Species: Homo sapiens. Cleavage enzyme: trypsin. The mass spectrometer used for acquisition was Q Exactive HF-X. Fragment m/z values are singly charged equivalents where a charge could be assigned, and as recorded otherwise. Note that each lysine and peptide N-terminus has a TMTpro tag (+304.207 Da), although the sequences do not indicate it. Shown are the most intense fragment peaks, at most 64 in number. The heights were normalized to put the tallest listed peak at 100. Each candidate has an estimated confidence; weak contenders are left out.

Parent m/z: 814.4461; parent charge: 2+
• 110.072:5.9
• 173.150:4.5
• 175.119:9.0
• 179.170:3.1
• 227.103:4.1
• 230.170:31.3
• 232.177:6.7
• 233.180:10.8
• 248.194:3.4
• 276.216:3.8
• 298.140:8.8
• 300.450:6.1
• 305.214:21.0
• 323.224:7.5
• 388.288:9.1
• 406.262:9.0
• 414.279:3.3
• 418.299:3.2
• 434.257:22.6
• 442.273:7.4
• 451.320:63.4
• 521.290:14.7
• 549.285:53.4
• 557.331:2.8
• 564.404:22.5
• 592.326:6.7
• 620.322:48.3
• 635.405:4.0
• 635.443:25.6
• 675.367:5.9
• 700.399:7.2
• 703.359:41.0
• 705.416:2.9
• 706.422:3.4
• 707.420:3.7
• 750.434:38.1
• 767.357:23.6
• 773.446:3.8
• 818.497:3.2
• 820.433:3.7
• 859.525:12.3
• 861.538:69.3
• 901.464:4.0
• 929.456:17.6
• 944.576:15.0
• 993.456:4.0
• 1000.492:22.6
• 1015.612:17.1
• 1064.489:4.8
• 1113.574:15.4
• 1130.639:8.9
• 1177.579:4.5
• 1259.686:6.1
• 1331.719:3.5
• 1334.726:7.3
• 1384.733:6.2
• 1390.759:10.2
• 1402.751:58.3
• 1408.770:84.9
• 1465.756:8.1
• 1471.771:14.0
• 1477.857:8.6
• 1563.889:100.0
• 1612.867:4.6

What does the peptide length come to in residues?
It contains 9 residues.

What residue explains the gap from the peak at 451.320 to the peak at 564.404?
Gap of 113.084 observed, consistent with residue mass 113.084 for leucine or isoleucine (L/I).

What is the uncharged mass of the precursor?
1626.878 Da, calculated as (m/z − 1.00728) × 2.

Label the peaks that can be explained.
int(PEA): 298.14
intact tag: 305.21
a1: 406.26
b1: 434.26
y1: 451.32
a2: 521.29
b2: 549.29
y2: 564.40
a3: 592.33
b3: 620.32
y3: 635.44
b4-CH4SO: 703.36
b4: 767.36
y5: 861.54
b6-CH4SO: 929.46
y6-CH4SO: 944.58
b6: 993.46
b7-CH4SO: 1000.49
y7-CH4SO: 1015.61
b7: 1064.49
b8-CH4SO: 1113.57
y8-CH4SO: 1130.64
b8: 1177.58

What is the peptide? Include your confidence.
{"EDAM(+15.99)PEALK": 0.99}

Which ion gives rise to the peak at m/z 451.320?
The signal at m/z 451.320 corresponds to y1, namely the last residue (K), charge 1+.

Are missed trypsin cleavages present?
Missed sites: 0.

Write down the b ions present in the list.
b1, b2, b3, b4, b6, b7 and b8.